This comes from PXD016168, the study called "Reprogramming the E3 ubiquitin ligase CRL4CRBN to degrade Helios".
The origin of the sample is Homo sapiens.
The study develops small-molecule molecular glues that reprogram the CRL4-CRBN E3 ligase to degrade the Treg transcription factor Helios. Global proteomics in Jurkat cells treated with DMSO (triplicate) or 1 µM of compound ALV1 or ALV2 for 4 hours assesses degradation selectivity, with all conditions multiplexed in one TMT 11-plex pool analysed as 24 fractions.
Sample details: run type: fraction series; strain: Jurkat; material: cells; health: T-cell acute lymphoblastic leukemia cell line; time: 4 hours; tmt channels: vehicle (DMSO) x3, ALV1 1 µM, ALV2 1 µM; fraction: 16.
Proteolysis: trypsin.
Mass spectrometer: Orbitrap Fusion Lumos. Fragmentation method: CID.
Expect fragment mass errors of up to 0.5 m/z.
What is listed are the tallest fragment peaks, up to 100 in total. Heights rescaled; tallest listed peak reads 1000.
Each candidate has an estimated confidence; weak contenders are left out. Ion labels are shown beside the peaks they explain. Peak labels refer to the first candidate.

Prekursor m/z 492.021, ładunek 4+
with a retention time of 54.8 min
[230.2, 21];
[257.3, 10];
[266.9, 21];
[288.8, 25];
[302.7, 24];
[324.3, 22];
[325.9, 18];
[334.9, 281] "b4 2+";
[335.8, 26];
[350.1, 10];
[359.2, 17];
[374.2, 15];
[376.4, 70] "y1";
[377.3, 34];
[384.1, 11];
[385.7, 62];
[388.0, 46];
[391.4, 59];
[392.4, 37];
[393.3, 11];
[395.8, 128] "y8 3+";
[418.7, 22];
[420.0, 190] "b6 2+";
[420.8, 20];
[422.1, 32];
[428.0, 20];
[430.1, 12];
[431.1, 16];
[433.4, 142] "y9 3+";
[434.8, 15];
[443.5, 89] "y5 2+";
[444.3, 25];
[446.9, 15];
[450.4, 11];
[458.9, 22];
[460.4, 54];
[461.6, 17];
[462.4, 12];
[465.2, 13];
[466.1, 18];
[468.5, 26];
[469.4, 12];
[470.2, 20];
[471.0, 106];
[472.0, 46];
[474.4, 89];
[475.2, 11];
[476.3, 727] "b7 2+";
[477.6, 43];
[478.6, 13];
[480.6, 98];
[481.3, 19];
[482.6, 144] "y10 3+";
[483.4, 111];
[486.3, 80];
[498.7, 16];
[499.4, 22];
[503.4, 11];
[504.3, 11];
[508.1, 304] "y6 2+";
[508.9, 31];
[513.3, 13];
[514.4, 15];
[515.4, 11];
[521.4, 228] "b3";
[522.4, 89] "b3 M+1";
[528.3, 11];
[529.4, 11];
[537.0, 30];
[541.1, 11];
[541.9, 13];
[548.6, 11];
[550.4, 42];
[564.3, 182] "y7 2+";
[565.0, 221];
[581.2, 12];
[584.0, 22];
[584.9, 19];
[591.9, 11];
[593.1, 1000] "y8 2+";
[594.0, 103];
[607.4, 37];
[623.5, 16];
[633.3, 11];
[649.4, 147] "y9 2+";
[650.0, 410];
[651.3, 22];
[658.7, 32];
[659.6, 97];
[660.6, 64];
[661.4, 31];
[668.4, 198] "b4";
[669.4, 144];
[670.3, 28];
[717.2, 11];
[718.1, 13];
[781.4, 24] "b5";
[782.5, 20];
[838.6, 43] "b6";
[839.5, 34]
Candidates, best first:
- [TMT6plex]-GSFM[Oxidation]LGLETHDRK[TMT6plex]	near certain
Molecular formula: C80[13C]8H143N21[15N]2O25S; Monoisotopic mass: 1964.0555 Da; Intensity explained: 56%; Bonds covered: 7 of 12; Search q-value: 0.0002; From protein: COP9 signalosome complex subunit 5 (COPS5, Q92905); Organism: Homo sapiens; Observed mass: 1964.055 Da; Stretches of unproven order: G1-F3, T9-R12